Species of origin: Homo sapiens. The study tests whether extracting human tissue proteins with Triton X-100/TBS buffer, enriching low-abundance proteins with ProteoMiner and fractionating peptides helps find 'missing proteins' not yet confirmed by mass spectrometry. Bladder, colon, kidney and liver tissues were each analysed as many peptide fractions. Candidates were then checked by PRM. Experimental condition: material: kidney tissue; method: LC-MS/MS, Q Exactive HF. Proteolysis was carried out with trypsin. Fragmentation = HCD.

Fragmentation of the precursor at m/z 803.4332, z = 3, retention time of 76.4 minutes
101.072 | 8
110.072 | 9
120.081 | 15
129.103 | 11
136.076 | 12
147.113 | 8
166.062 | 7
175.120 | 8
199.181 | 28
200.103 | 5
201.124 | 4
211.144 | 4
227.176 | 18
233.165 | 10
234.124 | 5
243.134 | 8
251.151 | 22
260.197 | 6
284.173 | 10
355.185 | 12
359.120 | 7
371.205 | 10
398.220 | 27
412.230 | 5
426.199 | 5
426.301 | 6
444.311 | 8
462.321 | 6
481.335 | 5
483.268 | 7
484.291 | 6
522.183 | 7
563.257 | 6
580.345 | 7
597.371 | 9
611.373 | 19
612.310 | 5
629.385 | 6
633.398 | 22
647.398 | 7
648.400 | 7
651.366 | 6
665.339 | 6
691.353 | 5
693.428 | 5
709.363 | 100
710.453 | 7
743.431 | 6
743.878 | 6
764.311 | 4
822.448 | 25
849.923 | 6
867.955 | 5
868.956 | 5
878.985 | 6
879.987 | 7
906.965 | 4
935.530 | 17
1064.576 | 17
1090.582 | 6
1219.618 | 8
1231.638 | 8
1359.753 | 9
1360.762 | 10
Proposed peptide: (+43.01)-IIAQKIYGADDIELLPEAQHK
Assignment confidence: 0.95
Modified residues: carbamylation on the N-terminus
Calculated monoisotopic mass: 2407.2747 Da
Explained intensity: 55%
Source protein: C-1-tetrahydrofolate synthase, cytoplasmic (MTHFD1, P11586)
Residues: 828-848
Species: Homo sapiens
Precursor neutral mass: 2407.278 Da
Matched peaks: imm(Q) 101.07, imm(H) 110.07, a(1) 129.10, imm(Y) 136.08, y(1) 147.11, internal LL-CO 199.18, internal AQ 200.10, internal LP 211.14, internal LL 227.18, internal IE 243.13, y(2) 284.17, y(6)++ 355.19, internal GADD 359.12, y(3) 412.23, internal PEAQ 426.20, y(4) 483.27, internal PEAQH 563.26, b(5)-NH3 580.35, b(5) 597.37, y(5) 612.31, y(6)-H2O 691.35, b(6)-NH3 693.43, y(6) 709.36, b(6) 710.45, y(7) 822.45, y(15)++ 849.92, y(8) 935.53, y(9) 1064.58, b(11) 1231.64